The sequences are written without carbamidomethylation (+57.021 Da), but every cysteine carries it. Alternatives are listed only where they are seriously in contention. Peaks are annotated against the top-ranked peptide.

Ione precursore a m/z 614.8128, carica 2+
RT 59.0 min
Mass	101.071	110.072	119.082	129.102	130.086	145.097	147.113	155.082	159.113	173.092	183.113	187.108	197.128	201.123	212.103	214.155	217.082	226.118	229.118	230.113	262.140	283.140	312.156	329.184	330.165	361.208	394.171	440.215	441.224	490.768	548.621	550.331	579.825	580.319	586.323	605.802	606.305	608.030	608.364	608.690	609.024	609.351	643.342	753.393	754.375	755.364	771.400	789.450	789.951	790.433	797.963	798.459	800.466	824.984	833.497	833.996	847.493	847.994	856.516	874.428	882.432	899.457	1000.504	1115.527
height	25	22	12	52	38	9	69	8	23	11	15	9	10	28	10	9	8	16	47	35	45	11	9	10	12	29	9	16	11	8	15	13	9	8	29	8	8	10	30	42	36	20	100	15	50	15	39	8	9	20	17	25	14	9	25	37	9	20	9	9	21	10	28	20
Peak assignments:
- y1, 147.113
- y2, 262.140
- y3, 361.208
- y5, 586.323
- y6, 643.342
- y7, 771.400
- y8, 899.457
- y9, 1000.504
- y10, 1115.527
- b2, 229.118
- b3, 330.165
- y1-H2O, 129.102
- y1-NH3, 130.086
- y7-H2O, 753.393
- y7-NH3, 754.375
- y8-NH3, 882.432
- y8-H2O 2+, 441.224
- b3-H2O, 312.156
- b4-H2O, 440.215
- a2, 201.123
- parent-H2O 2+, 605.802
- int GP, 155.082
- int TQ-H2O, 212.103
- int DT, 217.082
- int PQ, 226.118
- int TQ, 230.113
- int QGP, 283.140
- immonium Q, 101.071
- parent-H2O 2+ M+1, 606.305
Top hit: LDTQQGPQVDK - 99%
Monoisotopic mass: 1227.6095 Da
Error: +1.2 ppm
Source protein: Aldehyde dehydrogenase X, mitochondrial (ALDH1B1, P30837)
Taxon: Homo sapiens

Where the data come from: Species sampled: Homo sapiens. The sample: method: Q Exactive, LC-MS/MS. Fragmentation: HCD.